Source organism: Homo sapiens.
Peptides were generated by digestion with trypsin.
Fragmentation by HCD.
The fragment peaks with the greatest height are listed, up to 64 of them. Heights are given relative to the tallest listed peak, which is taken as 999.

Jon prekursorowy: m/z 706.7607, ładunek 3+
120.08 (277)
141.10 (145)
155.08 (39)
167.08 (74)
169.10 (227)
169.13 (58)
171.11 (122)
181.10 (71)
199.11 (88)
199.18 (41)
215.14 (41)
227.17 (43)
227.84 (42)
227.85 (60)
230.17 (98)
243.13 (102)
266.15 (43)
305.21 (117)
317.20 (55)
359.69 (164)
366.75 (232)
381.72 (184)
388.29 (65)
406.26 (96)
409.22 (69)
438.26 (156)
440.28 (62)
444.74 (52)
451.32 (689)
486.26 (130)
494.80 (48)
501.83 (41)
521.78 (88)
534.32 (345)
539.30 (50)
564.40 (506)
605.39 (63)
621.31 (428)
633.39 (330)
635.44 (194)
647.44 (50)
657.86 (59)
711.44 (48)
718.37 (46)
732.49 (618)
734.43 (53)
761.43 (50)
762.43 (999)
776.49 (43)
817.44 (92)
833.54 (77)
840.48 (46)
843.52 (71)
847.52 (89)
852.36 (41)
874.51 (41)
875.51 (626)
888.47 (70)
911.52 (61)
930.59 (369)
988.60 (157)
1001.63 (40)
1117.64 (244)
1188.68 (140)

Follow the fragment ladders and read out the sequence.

Precursor at m/z 706.7607 and 3+, hence neutral mass 2117.260 Da.

y-ion ladder, read starting at the C-terminus, from H2O plus a proton (19.018):
y1 451.32: +432.30 = K(+304.21)
y2 564.40: +113.08 = L/I
y3 635.44: +71.04 = A
y4 732.49: +97.05 = P
y5 833.54: +101.05 = T
y6 930.59: +97.05 = P
y7 1001.63: +71.04 = A
Step from the final y ion to the whole peptide (MH+): 1116.64 = a stretch that the mass alone does not identify

In the b series, reading runs from the N-terminus and begins at a proton (1.007):
b1 406.26: +405.25 = T with the terminal +304.21
b2 534.32: +128.06 = Q
b3 633.39: +99.07 = V
b4 762.43: +129.04 = E
b5 875.51: +113.08 = L/I
b6 988.60: +113.09 = L/I
b7 1117.64: +129.04 = E
b8 1188.68: +71.04 = A

Match = (tmtpro)-TQVELLEAPTPALK(tmtpro), mass (calc.) = 2117.259 Da. Note that the steps do not separate L from I.

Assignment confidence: 0.99
Fragment assignments: 141.10 (int AP-CO) | 169.10 (int AP) | 171.11 (int PT-CO) | 181.10 (int PT-H2O) | 199.11 (int PT) | 199.18 (int LL-CO) | 215.14 (int EL-CO) | 227.17 (int LL) | 243.13 (int EL) | 305.21 (tag ion) | 366.75 (y4^2) | 406.26 (b1) | 451.32 (y1) | 534.32 (b2) | 564.40 (y2) | 605.39 (a3) | 633.39 (b3) | 635.44 (y3) | 732.49 (y4) | 734.43 (y11-H2O^2) | 762.43 (b4) | 833.54 (y5) | 847.52 (a5) | 875.51 (b5) | 930.59 (y6) | 988.60 (b6) | 1001.63 (y7) | 1117.64 (b7) | 1188.68 (b8)
Probable co-eluting peptide: (tmtpro)-SNDPVATAFAEM(ox)LK(tmtpro) (3+, m/z 706.72): 621.31 (b3) | 711.44 (y3) | 718.37 (b4) | 817.44 (b5) | 840.48 (y4) | 888.47 (b6) | 911.52 (y5)